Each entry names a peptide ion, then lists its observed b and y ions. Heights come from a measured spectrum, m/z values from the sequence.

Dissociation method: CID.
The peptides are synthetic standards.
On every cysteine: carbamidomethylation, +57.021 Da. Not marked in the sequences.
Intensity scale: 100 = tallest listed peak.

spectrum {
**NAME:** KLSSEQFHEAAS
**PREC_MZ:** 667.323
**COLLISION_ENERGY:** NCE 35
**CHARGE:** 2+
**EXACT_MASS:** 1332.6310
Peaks
614.801 | 100 (b11^2)
579.283 | 91 (b10^2)
543.764 | 39 (b9^2)
957.479 | 12 (b8)
1092.459 | 10 (y10)
479.243 | 9 (b8^2)
514.226 | 8 (y5)
1205.543 | 8 (y11)
820.420 | 7 (b7)
545.293 | 5 (b5)
1086.521 | 4 (b9)
789.353 | 3 (y7)
1005.427 | 3 (y9)
242.186 | 2 (b2)
377.167 | 2 (y4)
416.250 | 2 (b4)
603.275 | 2 (y11^2)
673.352 | 1 (b6)
}

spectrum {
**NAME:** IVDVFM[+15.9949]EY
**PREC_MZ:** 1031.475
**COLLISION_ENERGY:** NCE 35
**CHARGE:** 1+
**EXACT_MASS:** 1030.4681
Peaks
850.401 | 100 (b7)
605.228 | 43 (y4)
721.359 | 34 (b6)
458.159 | 20 (y3)
574.324 | 17 (b5)
819.323 | 17 (y6)
704.296 | 11 (y5)
427.255 | 3 (b4)
328.187 | 2 (b3)
918.391 | 2 (y7)
}

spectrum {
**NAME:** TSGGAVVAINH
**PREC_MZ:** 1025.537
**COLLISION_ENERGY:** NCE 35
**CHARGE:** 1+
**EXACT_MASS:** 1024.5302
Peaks
756.425 | 100 (b9)
454.241 | 70 (y4)
553.309 | 65 (y5)
837.458 | 56 (y9)
643.341 | 55 (b8)
870.468 | 55 (b10)
572.304 | 25 (b7)
383.204 | 24 (y3)
473.235 | 23 (b6)
652.378 | 13 (y6)
780.436 | 10 (y8)
723.415 | 6 (y7)
924.490 | 5 (y10)
374.167 | 3 (b5)
}

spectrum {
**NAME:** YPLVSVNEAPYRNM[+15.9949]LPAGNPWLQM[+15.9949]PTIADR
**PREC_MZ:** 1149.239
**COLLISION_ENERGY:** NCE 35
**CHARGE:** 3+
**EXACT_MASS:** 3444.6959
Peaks
1487.221 | 100 (y26^2)
1237.109 | 69 (y21^2)
672.367 | 65 (y6)
1394.171 | 53 (y24^2)
1052.020 | 52 (b19^2)
1343.678 | 48 (y11)
841.920 | 44 (y15^2)
1272.628 | 33 (y22^2)
1536.755 | 28 (y27^2)
1060.546 | 25 (y9)
1107.051 | 25 (y19^2)
947.461 | 23 (y8)
1763.879 | 23 (b15)
819.403 | 21 (y7)
1387.675 | 20 (b24^2)
1682.832 | 20 (y15)
1337.149 | 19 (y23^2)
1593.297 | 19 (y28^2)
1250.128 | 16 (b22^2)
882.443 | 15 (b15^2)
1443.705 | 15 (y25^2)
973.499 | 14 (b9)
1314.157 | 14 (b23^2)
1543.267 | 11 (b27^2)
1193.586 | 10 (b21^2)
898.462 | 9 (y16^2)
902.462 | 9 (b8)
1100.546 | 9 (b20^2)
473.276 | 7 (b4)
966.488 | 7 (b17^2)
994.999 | 7 (b18^2)
1457.721 | 7 (y12)
1514.742 | 7 (y13)
1029.001 | 6 (y18^2)
1389.716 | 6 (b12)
474.267 | 5 (y4)
930.969 | 5 (b16^2)
1233.615 | 5 (b11)
1246.625 | 5 (y10)
1578.786 | 5 (b28^2)
361.183 | 4 (y3)
560.308 | 4 (b5)
659.376 | 4 (b6)
773.419 | 4 (b7)
793.393 | 4 (y14^2)
825.901 | 4 (b14^2)
971.979 | 4 (y17^2)
1436.201 | 4 (b25^2)
1503.759 | 4 (b13)
1650.794 | 4 (b14)
374.207 | 2 (b3)
575.315 | 2 (y5)
695.362 | 2 (b12^2)
729.364 | 2 (y12^2)
757.875 | 2 (y13^2)
1585.779 | 2 (y14)
1636.299 | 2 (b29^2)
530.776 | 1 (y9^2)
1188.583 | 1 (y20^2)
1942.951 | 1 (y17)
1988.990 | 1 (b18)
}

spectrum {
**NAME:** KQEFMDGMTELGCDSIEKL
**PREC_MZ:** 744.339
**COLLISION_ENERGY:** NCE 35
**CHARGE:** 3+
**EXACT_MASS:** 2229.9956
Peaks
986.410 | 100 (b17^2)
1050.458 | 61 (b18^2)
987.928 | 48 (y17^2)
921.435 | 32 (y8)
1051.958 | 32 (y18^2)
655.791 | 28 (b11^2)
726.839 | 23 (y13^2)
599.249 | 9 (b10^2)
684.302 | 8 (b12^2)
865.347 | 8 (b15^2)
260.197 | 7 (y2)
923.407 | 7 (y16^2)
389.239 | 6 (y3)
664.312 | 6 (b5)
704.383 | 6 (y6)
821.831 | 6 (b14^2)
864.413 | 6 (y7)
967.401 | 5 (b8)
1034.519 | 5 (y9)
502.324 | 4 (y4)
517.763 | 4 (y9^2)
589.356 | 4 (y5)
632.808 | 4 (y11^2)
698.328 | 4 (y12^2)
779.339 | 4 (b6)
484.204 | 3 (b8^2)
533.272 | 3 (b4)
764.317 | 3 (b13^2)
1068.449 | 3 (b9)
1197.491 | 3 (b10)
390.173 | 2 (b6^2)
534.728 | 2 (b9^2)
582.284 | 2 (y10^2)
461.221 | 1 (y8^2)
836.361 | 1 (b7)
1163.561 | 1 (y10)
1310.576 | 1 (b11)
}

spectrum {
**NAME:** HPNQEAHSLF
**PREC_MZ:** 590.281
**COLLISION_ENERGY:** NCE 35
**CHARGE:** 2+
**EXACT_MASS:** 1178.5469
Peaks
451.199 | 100 (b8^2)
507.741 | 56 (b9^2)
521.751 | 53 (y9^2)
235.119 | 37 (b2)
945.442 | 37 (y8)
407.683 | 32 (b7^2)
814.359 | 24 (b7)
677.300 | 23 (b6)
574.298 | 16 (y5)
503.261 | 15 (y4)
1042.495 | 15 (y9)
606.263 | 11 (b5)
477.220 | 8 (b4)
831.400 | 8 (y7)
901.391 | 8 (b8)
279.170 | 6 (y2)
366.202 | 5 (y3)
416.203 | 5 (y7^2)
473.225 | 5 (y8^2)
703.341 | 5 (y6)
349.162 | 3 (b3)
}

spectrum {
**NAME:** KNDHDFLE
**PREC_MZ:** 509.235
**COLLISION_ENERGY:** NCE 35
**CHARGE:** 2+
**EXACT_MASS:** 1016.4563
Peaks
435.709 | 100 (b7^2)
757.326 | 19 (b6)
870.410 | 18 (b7)
379.167 | 13 (b6^2)
261.145 | 12 (y2)
610.258 | 12 (b5)
495.231 | 5 (b4)
889.369 | 5 (y7)
408.213 | 3 (y3)
148.060 | 2 (y1)
358.172 | 2 (b3)
445.188 | 2 (y7^2)
660.299 | 2 (y5)
305.633 | 1 (b5^2)
775.326 | 1 (y6)
}

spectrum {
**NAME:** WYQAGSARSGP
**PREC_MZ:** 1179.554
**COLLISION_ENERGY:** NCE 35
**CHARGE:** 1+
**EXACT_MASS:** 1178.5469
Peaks
920.437 | 100 (b8)
1064.491 | 51 (b10)
1007.469 | 38 (b9)
702.353 | 25 (y8)
631.316 | 11 (y7)
993.475 | 10 (y10)
764.336 | 9 (b7)
830.411 | 7 (y9)
478.208 | 6 (b3)
693.299 | 6 (b6)
487.262 | 4 (y5)
416.225 | 3 (y4)
606.267 | 3 (b5)
549.246 | 2 (b4)
574.294 | 2 (y6)
}

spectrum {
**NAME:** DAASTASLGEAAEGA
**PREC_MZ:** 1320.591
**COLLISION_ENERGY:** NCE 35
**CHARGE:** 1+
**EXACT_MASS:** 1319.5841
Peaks
1174.522 | 100 (b13)
1045.480 | 58 (b12)
1231.544 | 49 (b14)
974.443 | 48 (b11)
717.341 | 27 (y8)
903.405 | 23 (b10)
804.373 | 22 (y9)
604.257 | 9 (y7)
875.411 | 9 (y10)
1063.490 | 9 (y12)
1134.527 | 8 (y13)
774.363 | 6 (b9)
976.458 | 6 (y11)
517.225 | 2 (b6)
1205.564 | 2 (y14)
547.236 | 1 (y6)
}

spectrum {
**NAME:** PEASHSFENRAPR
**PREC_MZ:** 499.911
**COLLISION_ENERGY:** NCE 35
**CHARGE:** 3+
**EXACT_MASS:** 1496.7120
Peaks
636.316 | 100 (y11^2)
700.837 | 41 (y12^2)
307.180 | 14 (y5^2)
600.797 | 13 (y10^2)
227.103 | 9 (b2)
488.752 | 7 (y8^2)
557.281 | 7 (y9^2)
298.140 | 5 (b3)
885.374 | 3 (b8)
371.701 | 2 (y6^2)
445.236 | 2 (y7^2)
385.172 | 1 (b4)
522.231 | 1 (b5)
}

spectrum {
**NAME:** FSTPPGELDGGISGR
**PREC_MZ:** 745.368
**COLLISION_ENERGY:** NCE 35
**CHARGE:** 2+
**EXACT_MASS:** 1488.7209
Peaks
577.794 | 100 (y12^2)
628.318 | 19 (y13^2)
1154.580 | 7 (y12)
1057.527 | 6 (y11)
774.410 | 4 (y8)
546.299 | 3 (y6)
661.326 | 2 (y7)
716.325 | 2 (b7)
960.474 | 2 (y10)
1058.479 | 2 (b11)
319.172 | 1 (y3)
944.436 | 1 (b9)
}

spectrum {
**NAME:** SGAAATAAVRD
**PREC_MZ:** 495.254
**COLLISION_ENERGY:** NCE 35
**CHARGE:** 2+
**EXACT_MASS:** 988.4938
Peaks
428.735 | 100 (b10^2)
632.336 | 69 (y6)
460.251 | 57 (y4)
703.373 | 51 (y7)
531.289 | 48 (y5)
290.146 | 32 (y2)
358.172 | 29 (b5)
389.214 | 25 (y3)
459.220 | 20 (b6)
700.362 | 19 (b9)
287.135 | 18 (b4)
530.257 | 18 (b7)
601.294 | 14 (b8)
423.227 | 7 (y9^2)
216.098 | 5 (b3)
774.410 | 5 (y8)
451.738 | 2 (y10^2)
856.464 | 2 (b10)
352.190 | 1 (y7^2)
}

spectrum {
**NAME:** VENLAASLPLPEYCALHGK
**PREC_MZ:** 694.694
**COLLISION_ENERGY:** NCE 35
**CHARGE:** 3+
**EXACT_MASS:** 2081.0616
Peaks
813.919 | 100 (y15^2)
778.401 | 88 (y14^2)
742.882 | 52 (y13^2)
927.483 | 49 (y17^2)
642.824 | 31 (y11^2)
870.461 | 13 (y16^2)
527.282 | 11 (b5)
685.352 | 11 (b7)
456.245 | 10 (b4)
343.161 | 8 (b3)
537.755 | 8 (y9^2)
598.320 | 7 (b6)
229.118 | 5 (b2)
1074.504 | 5 (y9)
798.436 | 3 (b8)
848.408 | 2 (y7)
992.004 | 2 (y18^2)
1284.641 | 2 (y11)
341.193 | 1 (y3)
}

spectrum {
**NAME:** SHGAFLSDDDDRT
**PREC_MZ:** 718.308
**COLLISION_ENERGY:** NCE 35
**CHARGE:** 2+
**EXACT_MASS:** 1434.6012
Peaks
1211.517 | 100 (y11)
823.306 | 67 (y7)
700.341 | 61 (b7)
936.391 | 48 (y8)
1083.459 | 43 (y9)
613.309 | 39 (b6)
391.194 | 30 (y3)
1045.422 | 30 (b10)
225.098 | 21 (b2)
500.225 | 21 (b5)
621.247 | 20 (y5)
674.792 | 20 (y12^2)
1154.496 | 18 (y10)
736.274 | 16 (y6)
353.157 | 15 (b4)
506.221 | 13 (y4)
658.779 | 13 (b12^2)
815.368 | 13 (b8)
276.167 | 11 (y2)
282.120 | 11 (b3)
930.395 | 10 (b9)
1160.449 | 8 (b11)
577.752 | 2 (y10^2)
}